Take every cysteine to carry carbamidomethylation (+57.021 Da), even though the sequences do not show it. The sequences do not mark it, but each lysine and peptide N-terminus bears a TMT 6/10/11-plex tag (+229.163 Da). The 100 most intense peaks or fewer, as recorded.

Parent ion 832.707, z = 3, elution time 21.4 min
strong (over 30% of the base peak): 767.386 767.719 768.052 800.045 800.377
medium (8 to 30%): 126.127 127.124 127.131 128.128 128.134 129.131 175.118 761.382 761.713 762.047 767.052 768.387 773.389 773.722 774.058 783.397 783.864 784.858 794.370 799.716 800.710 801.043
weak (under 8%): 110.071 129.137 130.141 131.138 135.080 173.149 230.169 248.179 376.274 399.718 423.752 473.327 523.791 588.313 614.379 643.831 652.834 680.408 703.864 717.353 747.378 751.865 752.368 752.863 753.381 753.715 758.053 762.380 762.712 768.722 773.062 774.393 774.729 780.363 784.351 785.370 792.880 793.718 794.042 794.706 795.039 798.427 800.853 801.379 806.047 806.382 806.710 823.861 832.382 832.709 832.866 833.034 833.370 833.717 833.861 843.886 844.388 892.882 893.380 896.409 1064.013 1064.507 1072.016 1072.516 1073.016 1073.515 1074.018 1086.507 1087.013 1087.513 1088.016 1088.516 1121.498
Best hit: LRDS(ph)DS(ph)EEEAENAKER, firm, 99%
Matched intensity: 31%
Bonds covered: 8 of 15
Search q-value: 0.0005
Protein: Splicing factor YJU2 (yju2, A8WHR3)
Location: 207-222
Protein's organism: Danio rerio
Order taken from the database: L1-D3, S4-D5, A10-E11, N12-E15
Marked peaks: reporter ion = 126.127 | reporter ion = 127.124 | reporter ion = 127.131 | reporter ion = 128.128 | reporter ion = 128.134 | reporter ion = 129.131 | reporter ion = 129.137 | reporter ion = 130.141 | reporter ion = 131.138 | y1 = 175.118 | intact tag = 230.169 | b5-H3PO4++ = 399.718 | y5++ = 423.752 | y7++ = 523.791 | y8++ = 588.313 | b3 = 614.379 | y9-H2O++ = 643.831 | y9++ = 652.834 | y10++ = 717.353 | y11-H3PO4++ = 751.865 | y11-H3PO4++ isotope = 752.368 | y11-H3PO4++ 2nd isotope = 752.863 | b5-H3PO4 = 798.427 | precursor-H3PO4+++ = 800.045 | precursor-H3PO4+++ isotope = 800.377 | precursor-H3PO4+++ 2nd isotope = 800.710 | y11++ = 800.853 | precursor-H3PO4+++ 3rd isotope = 801.043 | precursor+++ = 832.709 | y13-H3PO4++ = 892.882 | y13-H3PO4++ isotope = 893.380 | b5 = 896.409

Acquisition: Species of origin: Danio rerio. Sample details: material: liver; extract: IMAC phosphopeptide enrichment; tmt mix: wild type and elovl6 knockout livers. The digesting enzyme was trypsin. Fragment spectra were generated by HCD and measured on Q Exactive Plus.